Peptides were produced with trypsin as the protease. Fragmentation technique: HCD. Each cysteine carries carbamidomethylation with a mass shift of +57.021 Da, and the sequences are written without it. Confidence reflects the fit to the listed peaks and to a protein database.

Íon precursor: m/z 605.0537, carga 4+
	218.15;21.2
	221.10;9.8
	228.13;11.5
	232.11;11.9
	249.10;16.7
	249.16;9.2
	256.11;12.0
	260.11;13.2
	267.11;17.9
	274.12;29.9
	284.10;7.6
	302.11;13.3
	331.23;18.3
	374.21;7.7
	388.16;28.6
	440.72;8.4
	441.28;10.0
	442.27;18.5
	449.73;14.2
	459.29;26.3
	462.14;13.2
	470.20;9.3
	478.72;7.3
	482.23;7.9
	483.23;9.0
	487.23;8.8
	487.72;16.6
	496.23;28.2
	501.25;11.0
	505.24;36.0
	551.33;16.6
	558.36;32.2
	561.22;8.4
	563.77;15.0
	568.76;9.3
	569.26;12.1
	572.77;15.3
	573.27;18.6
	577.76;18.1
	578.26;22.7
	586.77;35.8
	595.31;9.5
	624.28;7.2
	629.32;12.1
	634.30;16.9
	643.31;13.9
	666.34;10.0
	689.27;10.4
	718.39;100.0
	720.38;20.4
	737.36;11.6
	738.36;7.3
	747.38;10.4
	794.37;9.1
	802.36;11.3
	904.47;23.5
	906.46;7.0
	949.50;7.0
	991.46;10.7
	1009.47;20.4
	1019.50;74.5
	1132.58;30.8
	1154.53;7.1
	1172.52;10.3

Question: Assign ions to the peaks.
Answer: 218.15 -> y2+; 228.13 -> NI internal; 232.11 -> CV-CO internal; 249.10 -> b2-H2O+; 260.11 -> CV internal; 267.11 -> b2+; 274.12 -> N[Deamidated]W-CO internal; 302.11 -> N[Deamidated]W internal; 331.23 -> y3+; 388.16 -> CVQ internal; 441.28 -> y4-H2O+; 442.27 -> y4-NH3+; 459.29 -> y4+; 462.14 -> N[Deamidated]WC internal; 496.23 -> b9-H2O++; 501.25 -> CVQI internal; 505.24 -> b9++; 558.36 -> y5+; 577.76 -> b10-H2O++; 578.26 -> b10-NH3++; 586.77 -> b10++; 624.28 -> b5+; 634.30 -> b11-H2O++; 643.31 -> b11++; 718.39 -> y6+; 737.36 -> b6+; 794.37 -> b7+; 904.47 -> y7+; 991.46 -> b9-H2O+; 1009.47 -> b9+; 1019.50 -> y8+; 1132.58 -> y9+; 1154.53 -> b10-H2O+; 1172.52 -> b10+

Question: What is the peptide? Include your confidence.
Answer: {"EHKDNIGSQYLLN[Deamidated]WCVQIAK": 0.99}

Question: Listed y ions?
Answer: y2, y3, y4, y5, y6, y7, y8 and y9.

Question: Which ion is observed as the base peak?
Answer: The peak at m/z 718.39 is y6+: the last 6 residues (CVQIAK), charge 1+.